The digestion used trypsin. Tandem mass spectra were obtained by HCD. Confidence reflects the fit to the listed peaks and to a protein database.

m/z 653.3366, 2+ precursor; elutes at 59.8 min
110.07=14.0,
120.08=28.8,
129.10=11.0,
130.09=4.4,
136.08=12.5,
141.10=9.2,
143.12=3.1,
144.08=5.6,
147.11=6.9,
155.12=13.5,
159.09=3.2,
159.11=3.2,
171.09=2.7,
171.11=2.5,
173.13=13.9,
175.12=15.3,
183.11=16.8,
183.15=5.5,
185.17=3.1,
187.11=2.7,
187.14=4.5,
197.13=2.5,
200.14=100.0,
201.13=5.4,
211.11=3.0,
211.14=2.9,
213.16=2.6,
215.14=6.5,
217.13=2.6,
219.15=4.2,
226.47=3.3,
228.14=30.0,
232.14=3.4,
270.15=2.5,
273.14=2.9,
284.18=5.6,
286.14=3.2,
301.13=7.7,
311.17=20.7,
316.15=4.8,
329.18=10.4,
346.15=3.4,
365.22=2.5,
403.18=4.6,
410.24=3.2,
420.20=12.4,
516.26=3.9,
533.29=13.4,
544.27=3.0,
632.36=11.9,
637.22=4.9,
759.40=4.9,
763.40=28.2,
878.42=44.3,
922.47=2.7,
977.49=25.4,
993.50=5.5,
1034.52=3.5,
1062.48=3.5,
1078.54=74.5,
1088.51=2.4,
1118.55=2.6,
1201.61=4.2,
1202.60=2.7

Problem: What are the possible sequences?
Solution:
1) NITVDMVLGGMR (firm, 99%)

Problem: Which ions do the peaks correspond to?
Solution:
ion	m/z
y1	175.12
y4	420.20
y5	533.29
y6	632.36
y7	763.40
y8	878.42
y9	977.49
y10	1078.54
b2	228.14
b3	329.18
y4-NH3	403.18
y5-NH3	516.26
b2-NH3	211.11
b3-H2O	311.17
b4-H2O	410.24
a2	200.14
int. LG-CO	143.12
int. LG	171.11
int. TV-CO	173.13
int. TV-H2O	183.11
int. VL-CO	185.17
int. IT-CO	187.14
int. IT-H2O	197.13
int. TV	201.13
int. VL	213.16
int. IT	215.14
int. TVD	316.15

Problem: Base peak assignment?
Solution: The peak at m/z 200.14 is a2: the first 2 residues (NI), charge 1+, minus CO.

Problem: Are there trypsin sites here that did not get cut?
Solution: No missed cleavages.

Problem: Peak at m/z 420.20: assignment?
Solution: The ion observed at m/z 420.20 is y4. It represents the last 4 residues (GGMR), charge 1+.